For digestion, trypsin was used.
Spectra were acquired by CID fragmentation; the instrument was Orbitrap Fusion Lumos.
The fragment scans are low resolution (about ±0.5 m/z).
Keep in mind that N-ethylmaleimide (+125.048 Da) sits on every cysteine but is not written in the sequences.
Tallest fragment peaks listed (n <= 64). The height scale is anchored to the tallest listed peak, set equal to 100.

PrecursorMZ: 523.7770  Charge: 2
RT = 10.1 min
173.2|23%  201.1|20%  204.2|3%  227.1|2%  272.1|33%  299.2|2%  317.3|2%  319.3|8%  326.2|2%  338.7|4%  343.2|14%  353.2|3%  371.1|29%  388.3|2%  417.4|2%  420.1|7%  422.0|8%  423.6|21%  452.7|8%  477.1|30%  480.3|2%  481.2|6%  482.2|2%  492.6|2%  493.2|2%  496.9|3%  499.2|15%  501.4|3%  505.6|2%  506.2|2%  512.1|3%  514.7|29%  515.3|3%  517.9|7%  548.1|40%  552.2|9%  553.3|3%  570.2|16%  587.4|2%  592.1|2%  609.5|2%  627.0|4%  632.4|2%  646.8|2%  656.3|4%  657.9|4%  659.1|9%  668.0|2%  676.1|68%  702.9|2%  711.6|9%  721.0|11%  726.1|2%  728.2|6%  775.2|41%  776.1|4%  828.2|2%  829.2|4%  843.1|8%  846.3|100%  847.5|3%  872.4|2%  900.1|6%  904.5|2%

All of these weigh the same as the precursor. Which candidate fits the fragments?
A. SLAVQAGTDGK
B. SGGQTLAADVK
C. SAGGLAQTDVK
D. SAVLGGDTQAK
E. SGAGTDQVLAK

The answer is A.

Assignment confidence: 0.99
Peak assignments:
846.3: y9
676.1: y7
775.2: y8
548.1: y6
272.1: b3
477.1: y5
371.1: b4
514.7: p-H2O^2
423.6: y9^2
201.1: b2
570.2: b6
499.2: b5
343.2: a4
659.1: y7-NH3
552.2: b6-H2O
420.1: y4
728.2: b8
481.2: b5-H2O
776.1: y8+i
829.2: y9-NH3
338.7: y7^2
353.2: b4-H2O
872.4: a10